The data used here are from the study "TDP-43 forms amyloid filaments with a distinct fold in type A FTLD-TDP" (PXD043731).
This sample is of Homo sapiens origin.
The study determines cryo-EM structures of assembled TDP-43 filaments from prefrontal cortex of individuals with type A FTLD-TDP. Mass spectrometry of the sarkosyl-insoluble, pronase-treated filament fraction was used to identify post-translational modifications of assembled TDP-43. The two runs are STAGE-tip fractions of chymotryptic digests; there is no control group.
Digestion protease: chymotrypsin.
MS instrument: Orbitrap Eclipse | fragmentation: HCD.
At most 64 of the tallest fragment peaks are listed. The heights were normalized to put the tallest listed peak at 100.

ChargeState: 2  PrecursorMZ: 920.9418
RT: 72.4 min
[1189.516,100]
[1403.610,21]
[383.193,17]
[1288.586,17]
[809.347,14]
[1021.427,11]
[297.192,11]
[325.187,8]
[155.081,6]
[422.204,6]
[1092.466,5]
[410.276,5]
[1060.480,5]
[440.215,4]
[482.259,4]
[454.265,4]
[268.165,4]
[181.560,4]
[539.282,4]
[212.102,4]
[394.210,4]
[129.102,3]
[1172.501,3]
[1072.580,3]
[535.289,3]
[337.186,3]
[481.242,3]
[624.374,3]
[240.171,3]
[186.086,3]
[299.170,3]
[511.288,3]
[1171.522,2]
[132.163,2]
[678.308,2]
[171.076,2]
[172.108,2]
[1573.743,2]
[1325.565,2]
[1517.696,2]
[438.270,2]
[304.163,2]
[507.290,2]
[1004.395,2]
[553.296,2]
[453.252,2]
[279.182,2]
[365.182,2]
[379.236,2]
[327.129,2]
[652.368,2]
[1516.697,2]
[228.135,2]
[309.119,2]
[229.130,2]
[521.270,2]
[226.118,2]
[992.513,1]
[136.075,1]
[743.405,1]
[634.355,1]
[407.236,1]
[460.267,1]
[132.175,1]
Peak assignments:
mz,ion
304.163,y2
678.308,y6
809.347,y7
1021.427,y9
1092.466,y10
1189.516,y11
1288.586,y12
1403.610,y13
1516.697,y14
268.165,b3
325.187,b4
438.270,b5
553.296,b6
652.368,b7
1004.395,y9-NH3
1172.501,y11-NH3
535.289,b6-H2O
634.355,b7-H2O
240.171,a3
297.192,a4
410.276,a5
624.374,a7
155.081,int. GP
212.102,int. GPG
383.193,int. PGID
482.259,int. PGIDV
1517.696,y14+i
Likeliest peptide: IGPGIDVPAPDMSTGERE - very strong
Modified residues: none | Molecular formula: C77H125N21O29S | Mass error: +1.0 ppm | Bonds covered: 10 of 17 | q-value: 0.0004 | Protein: Glutamate dehydrogenase 1, mitochondrial (GLUD1, P00367) | Position in protein: 215-232 | Organism: Homo sapiens | Observed mass: 1839.869 Da | Termini: one end was not made by the enzyme | Order not fixed by the main ion series: I1-P3, P10-D11, S13-E16, R17-E18